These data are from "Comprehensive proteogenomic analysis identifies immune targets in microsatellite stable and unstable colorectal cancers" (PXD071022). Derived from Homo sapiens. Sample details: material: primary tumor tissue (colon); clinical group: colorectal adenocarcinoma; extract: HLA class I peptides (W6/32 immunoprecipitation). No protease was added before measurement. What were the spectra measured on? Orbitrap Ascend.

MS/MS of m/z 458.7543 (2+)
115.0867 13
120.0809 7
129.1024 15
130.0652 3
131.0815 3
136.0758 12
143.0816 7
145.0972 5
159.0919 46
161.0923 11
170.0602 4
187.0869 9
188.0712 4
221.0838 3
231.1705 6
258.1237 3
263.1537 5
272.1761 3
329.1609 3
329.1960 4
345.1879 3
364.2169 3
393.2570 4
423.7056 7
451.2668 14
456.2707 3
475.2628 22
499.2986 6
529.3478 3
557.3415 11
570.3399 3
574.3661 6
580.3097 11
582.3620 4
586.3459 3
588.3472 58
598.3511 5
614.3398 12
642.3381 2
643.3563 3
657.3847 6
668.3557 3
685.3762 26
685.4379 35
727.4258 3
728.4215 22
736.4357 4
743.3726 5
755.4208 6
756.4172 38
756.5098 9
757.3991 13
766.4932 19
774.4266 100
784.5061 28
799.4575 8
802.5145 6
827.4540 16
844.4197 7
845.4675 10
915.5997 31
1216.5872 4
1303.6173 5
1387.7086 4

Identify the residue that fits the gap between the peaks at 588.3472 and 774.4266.
The distance between the peaks is 186.0794, which fits the residue mass of tryptophan (W), 186.0793.

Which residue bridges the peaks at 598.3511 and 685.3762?
The step is 87.0251; serine (S) has residue mass 87.0320 and matches it.

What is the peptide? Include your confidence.
AAWLRSAAA [99%]

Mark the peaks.
161.0923 y2, 475.2628 y5, 588.3472 y6, 774.4266 y7, 845.4675 y8, 143.0816 b2, 329.1609 b3, 598.3511 b5, 685.3762 b6, 756.4172 b7, 827.4540 b8, 570.3399 y6-H2O, 757.3991 y7-NH3, 668.3557 b6-NH3, 115.0867 a2, 657.3847 a6, 728.4215 a7, 799.4575 a8, 258.1237 internal AW, 456.2707 internal WLR, 159.0919 imm. W

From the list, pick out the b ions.
b2, b3, b5, b6, b7 and b8.

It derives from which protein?
Stromelysin-3 (MMP11, P24347), residues 4 to 12.